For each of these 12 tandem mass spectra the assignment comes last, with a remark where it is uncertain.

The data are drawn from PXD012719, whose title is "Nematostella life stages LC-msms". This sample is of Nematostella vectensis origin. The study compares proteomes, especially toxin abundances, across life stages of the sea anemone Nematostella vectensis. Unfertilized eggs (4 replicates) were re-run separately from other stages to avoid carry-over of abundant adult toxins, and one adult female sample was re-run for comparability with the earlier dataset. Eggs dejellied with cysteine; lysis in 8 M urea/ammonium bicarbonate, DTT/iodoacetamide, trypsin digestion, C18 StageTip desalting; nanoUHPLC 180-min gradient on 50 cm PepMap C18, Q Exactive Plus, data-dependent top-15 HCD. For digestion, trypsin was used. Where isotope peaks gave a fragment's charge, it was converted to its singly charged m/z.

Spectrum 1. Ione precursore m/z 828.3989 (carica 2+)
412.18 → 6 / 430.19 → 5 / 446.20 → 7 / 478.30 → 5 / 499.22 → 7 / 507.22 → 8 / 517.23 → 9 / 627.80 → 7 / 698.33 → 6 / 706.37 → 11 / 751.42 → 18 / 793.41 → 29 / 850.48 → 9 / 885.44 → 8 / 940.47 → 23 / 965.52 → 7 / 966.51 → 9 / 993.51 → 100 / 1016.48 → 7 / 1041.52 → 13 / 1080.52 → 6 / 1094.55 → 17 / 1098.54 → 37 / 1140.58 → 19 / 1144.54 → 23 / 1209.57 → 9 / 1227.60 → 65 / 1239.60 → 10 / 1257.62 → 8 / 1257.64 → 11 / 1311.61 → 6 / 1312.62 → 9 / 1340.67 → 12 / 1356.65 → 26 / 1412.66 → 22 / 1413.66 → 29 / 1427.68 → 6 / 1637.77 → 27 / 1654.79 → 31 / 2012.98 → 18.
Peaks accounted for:
y4: 478.30
y6: 751.42
y7: 850.48
y8: 965.52
y9: 1094.55
y10^2: 627.80
y11: 1311.61
y12: 1412.66
y12 iso1: 1413.66
Rank 1: LETGC[+57.0215]EDVC[+57.0215]LFALK isolated at M+1 (0.90)
PTMs: carbamidomethylation on C5 and carbamidomethylation on C9
Formula: C71H115N17O24S2
Calculated monoisotopic mass: 1653.7742 Da
Intensity explained: 18%
Taxon: Nematostella vectensis
Precursor neutral mass: 1654.783 Da (M+1 peak)

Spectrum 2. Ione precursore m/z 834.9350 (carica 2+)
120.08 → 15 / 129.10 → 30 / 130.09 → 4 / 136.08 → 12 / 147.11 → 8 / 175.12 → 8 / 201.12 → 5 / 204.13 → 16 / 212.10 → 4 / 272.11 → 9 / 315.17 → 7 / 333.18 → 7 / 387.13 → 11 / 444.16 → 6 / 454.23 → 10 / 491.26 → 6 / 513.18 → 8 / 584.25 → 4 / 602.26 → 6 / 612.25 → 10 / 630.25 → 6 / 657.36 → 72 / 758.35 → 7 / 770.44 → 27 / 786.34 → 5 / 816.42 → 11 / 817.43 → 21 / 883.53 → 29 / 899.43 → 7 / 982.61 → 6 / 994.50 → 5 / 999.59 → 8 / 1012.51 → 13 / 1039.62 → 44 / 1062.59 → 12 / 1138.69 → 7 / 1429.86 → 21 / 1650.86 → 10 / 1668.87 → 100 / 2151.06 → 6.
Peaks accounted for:
y1: 147.11
y2: 204.13
y3: 333.18
y6: 657.36
y7: 770.44
y8: 883.53
y10: 1039.62
y11: 1138.69
b2: 272.11
b3: 387.13
b4: 444.16
b6: 630.25
b8: 786.34
b9: 899.43
b10: 1012.51
y1-H2O: 129.10
y1-NH3: 130.09
y3-H2O: 315.17
b5-H2O: 513.18
b6-H2O: 612.25
b10-H2O: 994.50
a6: 602.26
a8: 758.35
p: 1668.87
int(PN): 212.10
int(PNLE): 454.23
Rank 1: C[+39.9949]KDGSVGVLLPNLEGK (0.75)
Precursor neutral mass: 1667.855 Da

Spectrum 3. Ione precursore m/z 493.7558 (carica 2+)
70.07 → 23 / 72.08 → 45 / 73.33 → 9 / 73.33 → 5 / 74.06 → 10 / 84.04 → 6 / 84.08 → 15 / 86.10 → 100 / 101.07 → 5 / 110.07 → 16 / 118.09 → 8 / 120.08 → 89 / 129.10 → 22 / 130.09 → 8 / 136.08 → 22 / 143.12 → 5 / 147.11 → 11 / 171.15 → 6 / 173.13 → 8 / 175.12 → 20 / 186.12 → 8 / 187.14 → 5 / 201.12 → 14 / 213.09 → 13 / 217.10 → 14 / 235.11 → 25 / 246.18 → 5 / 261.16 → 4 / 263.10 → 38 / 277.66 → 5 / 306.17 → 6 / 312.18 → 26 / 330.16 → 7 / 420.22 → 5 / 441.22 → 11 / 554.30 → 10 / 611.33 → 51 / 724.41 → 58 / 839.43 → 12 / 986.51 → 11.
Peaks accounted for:
y1: 175.12
y2: 312.18
y3: 441.22
y4: 554.30
y4^2: 277.66
y5: 611.33
y5^2: 306.17
y6: 724.41
y7: 839.43
y7^2: 420.22
b2: 263.10
a2: 235.11
imm(E-H2O): 84.04
imm(L/I): 86.10
imm(H): 110.07
imm(F): 120.08
Rank 1: FDLGLEHR (0.99)
PTMs: none
Formula: C44H67N13O13
Calculated monoisotopic mass: 985.4981 Da
Intensity explained: 63%
Taxon: Nematostella vectensis
Precursor neutral mass: 985.497 Da

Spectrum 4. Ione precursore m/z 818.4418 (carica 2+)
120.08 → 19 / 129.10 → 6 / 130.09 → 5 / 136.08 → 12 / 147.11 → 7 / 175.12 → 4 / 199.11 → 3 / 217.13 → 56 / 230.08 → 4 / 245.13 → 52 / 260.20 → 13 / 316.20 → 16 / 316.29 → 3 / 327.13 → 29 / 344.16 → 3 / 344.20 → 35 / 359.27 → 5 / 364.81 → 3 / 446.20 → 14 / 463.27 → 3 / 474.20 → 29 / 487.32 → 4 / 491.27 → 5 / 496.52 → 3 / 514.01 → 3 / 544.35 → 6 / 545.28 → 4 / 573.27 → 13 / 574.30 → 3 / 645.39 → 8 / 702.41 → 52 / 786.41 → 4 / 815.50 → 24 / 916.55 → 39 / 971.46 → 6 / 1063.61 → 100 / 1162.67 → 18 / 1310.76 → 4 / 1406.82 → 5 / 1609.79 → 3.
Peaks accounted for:
y1: 147.11
y2: 260.20
y3: 359.27
y4: 487.32
y5: 544.35
y6: 645.39
y7: 702.41
y8: 815.50
y9: 916.55
y10: 1063.61
y11: 1162.67
b2: 230.08
b3: 327.13
b4: 474.20
b5: 573.27
y1-H2O: 129.10
y1-NH3: 130.09
a4: 446.20
a5: 545.28
int(PF-CO): 217.13
int(PF): 245.13
int(PFV): 344.20
int(PFVF): 491.27
imm(F): 120.08
Rank 1: [+43.0058]-GEPFVFTLGTGQVIK (0.90)
PTMs: carbamylation on the N-terminus
Formula: C76H118N18O22
Calculated monoisotopic mass: 1634.8668 Da
Intensity explained: 88%
Taxon: Nematostella vectensis
Precursor neutral mass: 1634.869 Da

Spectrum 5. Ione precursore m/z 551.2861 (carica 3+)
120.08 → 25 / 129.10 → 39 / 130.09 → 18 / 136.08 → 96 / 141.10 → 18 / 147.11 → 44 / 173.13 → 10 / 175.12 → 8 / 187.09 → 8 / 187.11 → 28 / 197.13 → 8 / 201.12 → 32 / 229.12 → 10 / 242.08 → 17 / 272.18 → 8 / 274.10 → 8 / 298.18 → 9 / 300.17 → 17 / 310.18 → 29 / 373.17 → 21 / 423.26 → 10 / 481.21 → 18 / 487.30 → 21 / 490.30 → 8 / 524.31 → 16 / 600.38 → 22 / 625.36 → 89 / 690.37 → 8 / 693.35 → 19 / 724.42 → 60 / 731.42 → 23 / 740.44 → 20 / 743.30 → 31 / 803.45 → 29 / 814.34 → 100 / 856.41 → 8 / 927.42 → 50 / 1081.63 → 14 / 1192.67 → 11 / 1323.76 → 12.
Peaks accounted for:
y1: 147.11
y2: 310.18
y3: 423.26
y4: 524.31
y5: 625.36
y6: 724.42
b4: 481.21
b6: 743.30
b7: 814.34
b8: 927.42
y1-H2O: 129.10
y1-NH3: 130.09
a2: 187.11
int(VT-CO): 173.13
int(VT): 201.12
int(VE): 229.12
imm(F): 120.08
imm(Y): 136.08
Rank 1: DVEHFDALVTTLYK isolated at M+1 (0.99)
PTMs: none
Formula: C76H115N17O24
Calculated monoisotopic mass: 1649.8301 Da
Intensity explained: 69%
Taxon: Nematostella vectensis
Precursor neutral mass: 1650.836 Da (M+1 peak)

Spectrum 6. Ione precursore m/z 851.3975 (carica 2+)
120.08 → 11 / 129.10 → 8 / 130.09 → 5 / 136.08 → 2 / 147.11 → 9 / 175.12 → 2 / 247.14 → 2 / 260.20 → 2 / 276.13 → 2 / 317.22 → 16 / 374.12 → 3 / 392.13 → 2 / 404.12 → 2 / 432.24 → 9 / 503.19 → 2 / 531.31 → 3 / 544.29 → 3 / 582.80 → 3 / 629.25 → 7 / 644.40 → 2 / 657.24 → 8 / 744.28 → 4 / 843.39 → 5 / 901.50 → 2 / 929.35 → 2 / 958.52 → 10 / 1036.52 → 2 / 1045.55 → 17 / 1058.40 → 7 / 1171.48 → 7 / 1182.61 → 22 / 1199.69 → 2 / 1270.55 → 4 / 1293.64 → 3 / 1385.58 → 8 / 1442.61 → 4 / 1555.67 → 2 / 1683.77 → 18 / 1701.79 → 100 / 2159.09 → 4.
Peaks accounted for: none made
Rank 1: not identified
Precursor neutral mass: 1700.780 Da

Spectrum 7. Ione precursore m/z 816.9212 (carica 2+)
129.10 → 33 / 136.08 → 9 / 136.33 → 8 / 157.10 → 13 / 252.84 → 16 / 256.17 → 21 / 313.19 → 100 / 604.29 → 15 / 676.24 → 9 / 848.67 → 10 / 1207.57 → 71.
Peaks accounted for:
y11: 1207.57
y11^2: 604.29
b1: 157.10
b2: 256.17
b3: 313.19
a1: 129.10
Rank 1: [+43.0058]-LVGLPDSLDMMLTGK (0.40)
Precursor neutral mass: 1631.828 Da

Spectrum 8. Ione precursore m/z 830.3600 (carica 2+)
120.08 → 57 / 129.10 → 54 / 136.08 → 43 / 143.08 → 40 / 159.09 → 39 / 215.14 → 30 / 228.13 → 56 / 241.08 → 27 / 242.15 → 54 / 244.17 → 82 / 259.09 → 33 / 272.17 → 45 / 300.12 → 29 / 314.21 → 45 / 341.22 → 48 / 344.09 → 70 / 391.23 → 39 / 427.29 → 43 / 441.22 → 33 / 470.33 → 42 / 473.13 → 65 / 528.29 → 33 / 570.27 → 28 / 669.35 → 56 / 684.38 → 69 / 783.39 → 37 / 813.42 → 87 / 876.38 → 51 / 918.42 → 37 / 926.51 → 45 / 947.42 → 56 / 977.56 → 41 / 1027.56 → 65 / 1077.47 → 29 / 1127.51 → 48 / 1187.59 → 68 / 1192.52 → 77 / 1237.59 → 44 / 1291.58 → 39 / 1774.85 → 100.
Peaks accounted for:
y2: 244.17
y3: 391.23
y4: 528.29
y6: 684.38
y7: 813.42
y8: 926.51
y9: 1027.56
y10: 1187.59
b3: 344.09
b4: 473.13
y1-H2O: 129.10
int(GVHF): 441.22
imm(F): 120.08
Rank 1: C[+39.9949]AEEC[+57.0215]TIEGVHFPK (0.70)
Precursor neutral mass: 1658.705 Da

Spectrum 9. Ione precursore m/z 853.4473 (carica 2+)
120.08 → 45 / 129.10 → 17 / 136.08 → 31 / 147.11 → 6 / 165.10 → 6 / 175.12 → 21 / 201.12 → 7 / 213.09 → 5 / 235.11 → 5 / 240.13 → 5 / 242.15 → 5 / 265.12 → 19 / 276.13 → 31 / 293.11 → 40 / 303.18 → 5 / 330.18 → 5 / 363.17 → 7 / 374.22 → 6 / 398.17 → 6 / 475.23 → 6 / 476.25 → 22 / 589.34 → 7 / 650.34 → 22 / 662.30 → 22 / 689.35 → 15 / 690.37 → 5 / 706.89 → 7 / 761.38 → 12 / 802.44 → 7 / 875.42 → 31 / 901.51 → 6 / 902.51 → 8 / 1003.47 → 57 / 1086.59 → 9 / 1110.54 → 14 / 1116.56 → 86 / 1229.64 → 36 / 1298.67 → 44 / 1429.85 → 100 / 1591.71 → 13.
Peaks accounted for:
y1: 175.12
y2: 303.18
y3: 374.22
y5: 662.30
y6: 761.38
y7: 875.42
y8: 1003.47
y9: 1116.56
y10: 1229.64
b2: 201.12
b4: 476.25
b5: 589.34
b3-H2O: 330.18
int(SF): 235.11
int(QI): 242.15
int(FQ): 276.13
int(SFQ): 363.17
imm(F): 120.08
Rank 1: LSFQILQNVC[+57.0215]QAQR isolated at M+1 (0.99)
PTMs: carbamidomethylation on C10
Formula: C73H121N23O22S
Calculated monoisotopic mass: 1703.8777 Da
Intensity explained: 51%
Taxon: Nematostella vectensis
Precursor neutral mass: 1704.880 Da (M+1 peak)

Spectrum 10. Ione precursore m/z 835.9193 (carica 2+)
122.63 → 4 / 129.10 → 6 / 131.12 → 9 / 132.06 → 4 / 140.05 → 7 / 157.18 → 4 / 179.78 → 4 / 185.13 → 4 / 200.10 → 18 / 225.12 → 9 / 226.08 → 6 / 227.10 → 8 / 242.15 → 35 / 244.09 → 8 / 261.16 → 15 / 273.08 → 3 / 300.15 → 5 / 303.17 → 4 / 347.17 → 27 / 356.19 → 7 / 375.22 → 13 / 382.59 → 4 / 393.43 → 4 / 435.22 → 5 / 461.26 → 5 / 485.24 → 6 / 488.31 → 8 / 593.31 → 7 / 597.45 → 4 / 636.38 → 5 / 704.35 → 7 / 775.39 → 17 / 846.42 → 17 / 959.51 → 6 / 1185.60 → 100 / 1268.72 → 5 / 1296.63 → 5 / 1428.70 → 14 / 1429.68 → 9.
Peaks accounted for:
y2: 303.17
y5: 704.35
y6: 775.39
y7: 846.42
y8: 959.51
y10: 1185.60
y10^2: 593.31
y12: 1428.70
b2: 242.15
b3: 356.19
b4: 485.24
y11-H2O: 1296.63
b2-NH3: 225.12
int(LA): 185.13
int(NE-H2O): 226.08
int(EP): 227.10
int(NE): 244.09
Rank 1: IQNEPELAATYHQR isolated at M+1 (0.99)
PTMs: none
Formula: C72H112N22O24
Calculated monoisotopic mass: 1668.8220 Da
Intensity explained: 61%
Taxon: Nematostella vectensis
Precursor neutral mass: 1669.824 Da (M+1 peak)

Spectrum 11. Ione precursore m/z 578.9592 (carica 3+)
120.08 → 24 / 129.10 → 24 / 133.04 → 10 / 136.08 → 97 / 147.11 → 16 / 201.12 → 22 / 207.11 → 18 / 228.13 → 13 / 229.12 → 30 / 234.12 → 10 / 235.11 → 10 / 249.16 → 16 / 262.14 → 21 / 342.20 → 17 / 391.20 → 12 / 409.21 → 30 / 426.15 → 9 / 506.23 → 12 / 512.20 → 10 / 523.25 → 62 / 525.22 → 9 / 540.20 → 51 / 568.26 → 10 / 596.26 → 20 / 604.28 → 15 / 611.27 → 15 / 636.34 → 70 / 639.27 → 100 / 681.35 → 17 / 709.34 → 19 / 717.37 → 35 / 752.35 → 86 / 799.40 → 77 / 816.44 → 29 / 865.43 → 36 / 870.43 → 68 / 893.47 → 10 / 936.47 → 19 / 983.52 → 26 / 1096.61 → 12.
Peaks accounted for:
y1: 147.11
y2: 262.14
y3: 409.21
y4: 523.25
y5: 636.34
y6: 799.40
y7: 870.43
y8: 983.52
y9: 1096.61
b4: 540.20
b5: 639.27
b6: 752.35
b7: 865.43
b8: 936.47
y1-H2O: 129.10
y3-H2O: 391.20
y4-NH3: 506.23
a4: 512.20
a5: 611.27
int(AY-CO): 207.11
int(LN): 228.13
int(AY): 235.11
int(C[+57.0215]QH): 426.15
int(C[+57.0215]QHV): 525.22
imm(F): 120.08
imm(C(cam)): 133.04
imm(Y): 136.08
Rank 1: [+43.0058]-AC[+57.0215]QHVILAYLNFDK (0.85)
PTMs: carbamylation on the N-terminus and carbamidomethylation on C2
Formula: C78H119N21O22S
Calculated monoisotopic mass: 1733.8559 Da
Intensity explained: 79%
Taxon: Nematostella vectensis
Precursor neutral mass: 1733.856 Da

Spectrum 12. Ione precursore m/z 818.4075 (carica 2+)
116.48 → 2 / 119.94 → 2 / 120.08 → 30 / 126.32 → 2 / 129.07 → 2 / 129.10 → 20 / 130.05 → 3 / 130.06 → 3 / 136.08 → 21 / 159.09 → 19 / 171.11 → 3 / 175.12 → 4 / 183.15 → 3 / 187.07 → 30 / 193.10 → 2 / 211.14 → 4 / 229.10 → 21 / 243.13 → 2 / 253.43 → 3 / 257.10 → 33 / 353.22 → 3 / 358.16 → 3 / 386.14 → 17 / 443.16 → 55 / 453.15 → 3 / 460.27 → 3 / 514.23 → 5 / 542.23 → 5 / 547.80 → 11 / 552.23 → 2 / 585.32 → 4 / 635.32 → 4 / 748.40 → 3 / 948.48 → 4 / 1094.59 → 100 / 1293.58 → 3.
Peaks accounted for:
y4: 460.27
y10: 1094.59
y10^2: 547.80
b2: 257.10
b3: 386.14
b4: 443.16
b5: 542.23
y1-H2O: 129.10
a2: 229.10
a5: 514.23
int(EG): 187.07
int(IE): 243.13
imm(F): 120.08
Rank 1: C[+39.9949]IEGVPGFSFVLAEK (0.40)
Precursor neutral mass: 1634.800 Da